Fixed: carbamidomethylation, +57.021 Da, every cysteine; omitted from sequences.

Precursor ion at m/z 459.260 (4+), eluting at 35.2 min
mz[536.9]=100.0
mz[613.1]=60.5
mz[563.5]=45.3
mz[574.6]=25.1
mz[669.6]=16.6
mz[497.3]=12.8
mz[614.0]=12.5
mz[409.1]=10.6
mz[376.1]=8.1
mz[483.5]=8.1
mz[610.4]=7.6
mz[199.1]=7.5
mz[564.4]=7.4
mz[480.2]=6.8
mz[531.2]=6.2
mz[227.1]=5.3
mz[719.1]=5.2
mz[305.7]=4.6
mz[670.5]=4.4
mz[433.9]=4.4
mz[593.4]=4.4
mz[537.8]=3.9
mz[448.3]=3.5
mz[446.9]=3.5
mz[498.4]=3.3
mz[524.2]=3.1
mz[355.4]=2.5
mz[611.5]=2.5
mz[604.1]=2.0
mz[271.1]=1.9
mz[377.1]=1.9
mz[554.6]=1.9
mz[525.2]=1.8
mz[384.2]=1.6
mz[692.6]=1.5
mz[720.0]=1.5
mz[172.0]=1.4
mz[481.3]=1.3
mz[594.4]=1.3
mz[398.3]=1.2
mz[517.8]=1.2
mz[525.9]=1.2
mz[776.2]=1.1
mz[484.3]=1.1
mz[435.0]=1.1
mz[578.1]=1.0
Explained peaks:
- b(6)++, 355.4
- y(9)+++, 376.1
- y(9)++, 563.5
- y(14)+++, 574.6
ID: IKELKPEQETTPRHK (confidence 95%)
Theoretical neutral mass: 1833.0108 Da | Intensity explained: 20% | Cleavages seen: 2 of 14 | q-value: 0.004 | Species: Homo sapiens

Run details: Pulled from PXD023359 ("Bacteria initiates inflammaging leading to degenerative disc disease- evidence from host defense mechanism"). Sample: Homo sapiens. Sample conditions: clinical group: degenerated disc. Digestion protease: trypsin. MS instrument: LTQ Orbitrap Velos | fragmentation: CID. Fragment tolerance: 0.5 m/z.